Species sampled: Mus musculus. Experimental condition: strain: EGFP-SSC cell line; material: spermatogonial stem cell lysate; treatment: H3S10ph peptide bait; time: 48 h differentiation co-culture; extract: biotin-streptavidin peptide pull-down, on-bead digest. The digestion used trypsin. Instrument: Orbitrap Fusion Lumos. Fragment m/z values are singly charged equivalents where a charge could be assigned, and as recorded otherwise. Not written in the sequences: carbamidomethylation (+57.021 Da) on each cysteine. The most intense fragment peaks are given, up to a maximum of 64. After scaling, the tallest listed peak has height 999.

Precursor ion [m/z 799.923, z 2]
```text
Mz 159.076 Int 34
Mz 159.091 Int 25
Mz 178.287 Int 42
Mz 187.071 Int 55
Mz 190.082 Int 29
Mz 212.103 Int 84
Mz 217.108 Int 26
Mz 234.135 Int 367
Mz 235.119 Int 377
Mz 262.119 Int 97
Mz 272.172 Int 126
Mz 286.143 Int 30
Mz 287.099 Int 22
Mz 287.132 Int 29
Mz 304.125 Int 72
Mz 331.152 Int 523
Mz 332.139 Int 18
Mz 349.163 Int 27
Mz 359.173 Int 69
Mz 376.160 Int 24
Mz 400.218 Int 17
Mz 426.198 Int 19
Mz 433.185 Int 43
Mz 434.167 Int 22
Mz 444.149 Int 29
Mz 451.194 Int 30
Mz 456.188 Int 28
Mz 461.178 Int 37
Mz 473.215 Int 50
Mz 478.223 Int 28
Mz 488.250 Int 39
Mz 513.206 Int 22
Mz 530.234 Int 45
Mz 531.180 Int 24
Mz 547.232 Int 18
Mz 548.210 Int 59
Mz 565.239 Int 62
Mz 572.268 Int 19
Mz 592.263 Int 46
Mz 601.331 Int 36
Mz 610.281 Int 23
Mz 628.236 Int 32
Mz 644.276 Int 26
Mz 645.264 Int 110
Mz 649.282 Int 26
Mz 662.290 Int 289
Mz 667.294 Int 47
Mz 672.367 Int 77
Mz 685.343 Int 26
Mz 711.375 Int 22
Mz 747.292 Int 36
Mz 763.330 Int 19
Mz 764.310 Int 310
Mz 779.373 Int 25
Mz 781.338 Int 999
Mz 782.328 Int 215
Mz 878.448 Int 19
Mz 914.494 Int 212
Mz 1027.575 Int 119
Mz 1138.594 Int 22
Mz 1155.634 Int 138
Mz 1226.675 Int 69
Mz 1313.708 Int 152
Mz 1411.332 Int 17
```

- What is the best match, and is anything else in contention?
  DAVSAQLLEALSEPR (firm)

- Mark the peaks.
  159.076: a_2; 187.071: b_2; 272.172: y_2; 286.143: b_3; 400.218: internal-SAQL; 426.198: b_5-H2O; 488.250: y_4; 572.268: b_6; 601.331: y_5; 672.367: y_6; 914.494: y_8; 1027.575: y_9; 1155.634: y_10; 1226.675: y_11; 1313.708: y_12

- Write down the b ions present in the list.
  b2, b3 and b6.

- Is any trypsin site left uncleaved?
  None were missed.

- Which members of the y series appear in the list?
  y2, y4, y5, y6, y8, y9, y10, y11 and y12.

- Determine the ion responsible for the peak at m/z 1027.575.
  Ion: y_9. m/z: 1027.575. Corresponds to the last 9 residues (LLEALSEPR), charge 1+.